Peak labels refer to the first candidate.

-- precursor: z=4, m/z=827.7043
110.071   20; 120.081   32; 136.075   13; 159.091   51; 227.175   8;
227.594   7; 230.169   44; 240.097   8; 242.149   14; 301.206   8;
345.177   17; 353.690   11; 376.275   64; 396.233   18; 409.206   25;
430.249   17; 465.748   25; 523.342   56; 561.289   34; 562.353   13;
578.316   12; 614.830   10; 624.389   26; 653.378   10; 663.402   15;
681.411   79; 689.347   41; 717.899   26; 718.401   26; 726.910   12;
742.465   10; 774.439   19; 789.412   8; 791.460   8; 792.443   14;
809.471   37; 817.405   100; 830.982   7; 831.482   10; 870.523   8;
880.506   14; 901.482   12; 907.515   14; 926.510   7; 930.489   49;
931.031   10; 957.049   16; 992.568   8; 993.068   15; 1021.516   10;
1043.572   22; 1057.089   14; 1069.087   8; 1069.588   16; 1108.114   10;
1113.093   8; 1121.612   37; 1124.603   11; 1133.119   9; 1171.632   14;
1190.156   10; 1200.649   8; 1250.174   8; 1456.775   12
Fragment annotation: 120.081 = immonium F, 159.091 = immonium W, 227.175 = int(IL), 230.169 = whole tag, 242.149 = int(QI), 301.206 = b1, 376.275 = y1, 396.233 = y5-H2O++, 430.249 = b2, 523.342 = y2, 561.289 = b3, 624.389 = y3, 663.402 = y4-H2O, 681.411 = y4, 689.347 = b4, 789.412 = a5, 791.460 = y5-H2O, 792.443 = y5-NH3, 809.471 = y5, 817.405 = b5, 880.506 = y6, 907.515 = b12++, 930.489 = b6, 957.049 = b13++, 992.568 = b14++, 993.068 = b14++ 13C, 1043.572 = b7, 1057.089 = b15++, 1069.087 = y15++, 1069.588 = y15++ 13C, 1113.093 = b16-NH3++, 1121.612 = b16++, 1124.603 = y16-NH3++, 1133.119 = y16++, 1171.632 = b8, 1250.174 = b18++, 1456.775 = b11
Sequence: (+229.16)-AEMQQILQGLDK(+229.16)VAEEWAQGTFK(+229.16)
Confidence in the match: near certain
Lower-ranked matches: nothing close
Modified residues: a TMT 6/10/11-plex tag on the N-terminus, a TMT 6/10/11-plex tag on K12 and a TMT 6/10/11-plex tag on K23
Theoretical neutral mass: 3306.7891 Da
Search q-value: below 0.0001
Taxon: Mus musculus

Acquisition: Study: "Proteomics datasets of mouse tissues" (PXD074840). The specimen is from Mus musculus. Digestion of the proteins employed trypsin. Measured on Orbitrap Exploris 240 (HCD).